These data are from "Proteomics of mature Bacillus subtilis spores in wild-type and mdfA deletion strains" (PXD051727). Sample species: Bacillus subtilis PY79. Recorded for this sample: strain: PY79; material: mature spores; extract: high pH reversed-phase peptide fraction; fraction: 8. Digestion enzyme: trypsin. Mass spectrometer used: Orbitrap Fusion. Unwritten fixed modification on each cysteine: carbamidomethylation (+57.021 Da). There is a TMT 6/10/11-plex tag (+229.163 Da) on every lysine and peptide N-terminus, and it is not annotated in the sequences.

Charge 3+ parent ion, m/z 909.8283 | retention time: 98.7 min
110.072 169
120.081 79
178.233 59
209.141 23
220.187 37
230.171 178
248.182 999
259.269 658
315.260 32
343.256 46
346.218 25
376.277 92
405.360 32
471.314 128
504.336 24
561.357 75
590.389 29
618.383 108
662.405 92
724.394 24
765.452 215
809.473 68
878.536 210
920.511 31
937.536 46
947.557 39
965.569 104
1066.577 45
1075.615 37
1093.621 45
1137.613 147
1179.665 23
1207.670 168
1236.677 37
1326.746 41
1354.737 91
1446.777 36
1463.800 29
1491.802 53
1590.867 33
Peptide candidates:
* IQFFLSQNFHVAEQFTGQK [99%]
Modifications: only the fixed ones; Molecular formula: C122[13C]8H193N29[15N]2O33; Calculated monoisotopic mass: 2726.4586 Da; Protein: ATP synthase subunit beta (atpD, P37809); Order taken from the database: none
Fragment matches:
| m/z | ion |
|---|---|
| 376.277 | y1 |
| 504.336 | y2 |
| 561.357 | y3 |
| 662.405 | y4 |
| 809.473 | y5 |
| 937.536 | y6 |
| 1066.577 | y7 |
| 1137.613 | y8 |
| 1236.677 | y9 |
| 343.256 | b1 |
| 471.314 | b2 |
| 618.383 | b3 |
| 765.452 | b4 |
| 878.536 | b5 |
| 965.569 | b6 |
| 1093.621 | b7 |
| 1207.670 | b8 |
| 1354.737 | b9 |
| 1491.802 | b10 |
| 1590.867 | b11 |
| 920.511 | y6-NH3 |
| 947.557 | b6-H2O |
| 1075.615 | b7-H2O |
| 315.260 | a1 |
| 590.389 | a3 |
| 1326.746 | a9 |
| 1463.800 | a10 |
| 110.072 | immonium H |
| 120.081 | immonium F |
| 230.171 | cleaved tag |